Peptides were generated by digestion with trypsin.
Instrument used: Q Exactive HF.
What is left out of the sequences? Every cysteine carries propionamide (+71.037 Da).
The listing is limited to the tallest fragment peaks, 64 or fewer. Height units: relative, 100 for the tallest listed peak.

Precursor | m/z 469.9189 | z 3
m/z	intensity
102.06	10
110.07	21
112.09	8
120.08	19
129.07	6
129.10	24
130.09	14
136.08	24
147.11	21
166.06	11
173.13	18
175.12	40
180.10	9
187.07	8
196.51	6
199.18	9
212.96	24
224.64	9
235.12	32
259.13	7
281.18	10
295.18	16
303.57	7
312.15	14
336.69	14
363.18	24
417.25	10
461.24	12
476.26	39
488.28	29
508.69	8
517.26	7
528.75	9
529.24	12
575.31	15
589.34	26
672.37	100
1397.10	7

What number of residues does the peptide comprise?
The peptide has 12 residues.

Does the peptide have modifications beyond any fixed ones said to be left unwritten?
Yes. On the peptide: oxidation on M6.

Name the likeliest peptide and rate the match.
PHQIIM(ox)PSAIER
Assignment confidence: 99%

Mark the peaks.
672.37  y6
175.12  y1
476.26  b4
235.12  b2
488.28  y4
589.34  b5
363.18  b3
110.07  imm. H
295.18  b5(2+)
575.31  y5
336.69  y6(2+)
417.25  y3
102.06  imm. E
112.09  imm. R-NH3

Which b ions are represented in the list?
b2, b3, b4 and b5.

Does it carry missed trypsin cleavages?
There are none.